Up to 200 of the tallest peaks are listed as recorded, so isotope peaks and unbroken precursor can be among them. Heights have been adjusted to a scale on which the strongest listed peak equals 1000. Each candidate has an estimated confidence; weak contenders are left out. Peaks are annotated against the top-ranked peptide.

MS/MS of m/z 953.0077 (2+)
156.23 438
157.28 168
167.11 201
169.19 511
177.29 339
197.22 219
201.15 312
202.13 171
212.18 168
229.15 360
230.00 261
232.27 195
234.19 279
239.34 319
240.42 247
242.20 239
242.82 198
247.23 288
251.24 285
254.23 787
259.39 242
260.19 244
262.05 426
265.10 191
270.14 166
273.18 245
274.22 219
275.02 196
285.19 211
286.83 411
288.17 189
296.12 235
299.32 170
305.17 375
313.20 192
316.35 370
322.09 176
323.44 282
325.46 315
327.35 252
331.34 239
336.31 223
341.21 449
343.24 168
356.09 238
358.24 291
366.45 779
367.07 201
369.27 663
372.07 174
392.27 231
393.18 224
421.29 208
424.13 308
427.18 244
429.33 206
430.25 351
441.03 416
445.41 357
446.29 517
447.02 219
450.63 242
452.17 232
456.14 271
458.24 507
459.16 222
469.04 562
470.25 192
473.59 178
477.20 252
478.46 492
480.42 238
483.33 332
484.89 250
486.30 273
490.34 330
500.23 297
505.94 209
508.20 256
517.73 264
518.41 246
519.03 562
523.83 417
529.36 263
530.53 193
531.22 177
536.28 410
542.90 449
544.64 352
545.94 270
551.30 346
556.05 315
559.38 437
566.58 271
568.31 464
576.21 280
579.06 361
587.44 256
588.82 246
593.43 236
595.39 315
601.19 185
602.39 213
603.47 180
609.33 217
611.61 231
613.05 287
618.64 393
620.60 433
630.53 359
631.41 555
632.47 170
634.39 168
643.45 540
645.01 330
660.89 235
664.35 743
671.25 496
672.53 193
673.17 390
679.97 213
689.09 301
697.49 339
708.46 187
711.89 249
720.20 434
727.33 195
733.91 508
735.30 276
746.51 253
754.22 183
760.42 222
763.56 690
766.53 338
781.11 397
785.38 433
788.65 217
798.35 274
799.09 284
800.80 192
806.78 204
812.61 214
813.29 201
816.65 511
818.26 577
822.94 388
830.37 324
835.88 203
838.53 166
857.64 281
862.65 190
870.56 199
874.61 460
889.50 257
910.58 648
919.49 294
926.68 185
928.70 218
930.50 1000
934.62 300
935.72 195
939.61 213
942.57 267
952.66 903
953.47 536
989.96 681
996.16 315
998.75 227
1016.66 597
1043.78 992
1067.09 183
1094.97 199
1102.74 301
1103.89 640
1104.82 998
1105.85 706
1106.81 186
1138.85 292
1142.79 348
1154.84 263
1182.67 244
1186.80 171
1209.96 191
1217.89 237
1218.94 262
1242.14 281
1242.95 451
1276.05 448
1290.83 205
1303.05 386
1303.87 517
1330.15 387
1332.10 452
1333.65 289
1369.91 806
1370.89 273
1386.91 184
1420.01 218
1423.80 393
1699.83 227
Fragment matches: y(2)+ +GR (232.27); y(3)+ +V (331.34); y(6)+ +GEI (630.53); y(8)+ +AD (816.65); y(9)+ +N (930.50); y(10)+ +L (1043.78); y(11)+ +V (1142.79); y(14)+ +GAV (1369.91); b(5)+ (536.28); b(6)+ +G (593.43); b(7)+ +A (664.35); b(8)+ +V (763.56); b(9)+ +V (862.65); b(5)-H2O+ (518.41); b(8)-NH3+ (746.51); y(14)+ isotope (1370.89)
Possible identities:
1) (-17.03)-QEVPVGAVVLNADGEIVGR: 90%
Elemental formula: C83H137N23O28
Error: +0.3 ppm
Bond coverage: 10 of 18
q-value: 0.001
From protein: tRNA(Ile)-lysidine synthase (tilS, Q9RV23)
Protein's organism: Deinococcus radiodurans
Observed mass: 1904.001 Da
Order taken from the database: Q1-V5, A12-D13, G14-I16, G18-R19

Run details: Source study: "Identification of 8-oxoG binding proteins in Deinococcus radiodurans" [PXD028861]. Organism: Deinococcus radiodurans R1 = ATCC 13939 = DSM 20539. Sample conditions: strain: R1 (ATCC 13939); material: whole-cell lysate; genotype: wild type; treatment: 8-oxoG-modified RNA bait; medium: TGY; time: harvested at OD600 0.8; extract: RNA affinity pull-down eluate. The digest was prepared with trypsin. Fragmentation: HCD. Fragments were measured at unit resolution, so match them within 0.5 m/z.